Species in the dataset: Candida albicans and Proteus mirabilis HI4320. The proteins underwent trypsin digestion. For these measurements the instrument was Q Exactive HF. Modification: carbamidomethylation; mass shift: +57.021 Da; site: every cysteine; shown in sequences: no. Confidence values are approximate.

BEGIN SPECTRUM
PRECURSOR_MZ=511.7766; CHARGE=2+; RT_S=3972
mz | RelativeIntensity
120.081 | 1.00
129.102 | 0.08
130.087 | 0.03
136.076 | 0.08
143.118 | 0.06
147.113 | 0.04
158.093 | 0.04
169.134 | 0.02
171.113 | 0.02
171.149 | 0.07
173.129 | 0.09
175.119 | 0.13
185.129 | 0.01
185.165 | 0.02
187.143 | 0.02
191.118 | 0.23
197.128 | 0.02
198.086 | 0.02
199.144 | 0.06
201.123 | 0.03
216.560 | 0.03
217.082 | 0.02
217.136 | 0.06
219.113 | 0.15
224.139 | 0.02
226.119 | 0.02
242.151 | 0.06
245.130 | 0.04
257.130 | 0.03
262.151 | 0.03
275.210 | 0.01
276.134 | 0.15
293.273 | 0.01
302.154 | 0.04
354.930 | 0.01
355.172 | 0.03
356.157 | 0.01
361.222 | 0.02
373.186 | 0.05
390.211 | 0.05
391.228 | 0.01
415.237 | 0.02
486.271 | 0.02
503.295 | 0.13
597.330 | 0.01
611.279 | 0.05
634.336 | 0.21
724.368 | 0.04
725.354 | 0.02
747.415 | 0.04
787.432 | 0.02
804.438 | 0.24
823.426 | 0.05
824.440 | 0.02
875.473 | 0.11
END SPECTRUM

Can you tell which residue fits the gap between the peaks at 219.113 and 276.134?
Subtraction gives 57.021, which matches the residue mass of glycine (G) (57.021).

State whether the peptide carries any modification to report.
No, none.

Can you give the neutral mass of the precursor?
Neutral mass = 2 × (m/z − 1.00728) = 1021.539 Da.

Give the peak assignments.
120.081 is imm F; 143.118 is GL-CO internal; 158.093 is y1-NH3; 171.113 is GL internal; 175.119 is y1; 191.118 is a2; 217.136 is LM-CO internal; 219.113 is b2; 242.151 is LQ internal; 245.130 is LM internal; 262.151 is y2; 276.134 is b3; 302.154 is GLM internal; 373.186 is y3-NH3; 390.211 is y3; 415.237 is GLML internal; 486.271 is y4-NH3; 503.295 is y4; 634.336 is y5; 747.415 is y6; 804.438 is y7; 875.473 is y8

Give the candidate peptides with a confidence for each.
  FAGLMLQSR (99%)

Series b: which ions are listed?
b2 and b3.

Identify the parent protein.
Periplasmic chaperone PpiD (ppiD, B4EU57, Proteus mirabilis), residues 183 to 191.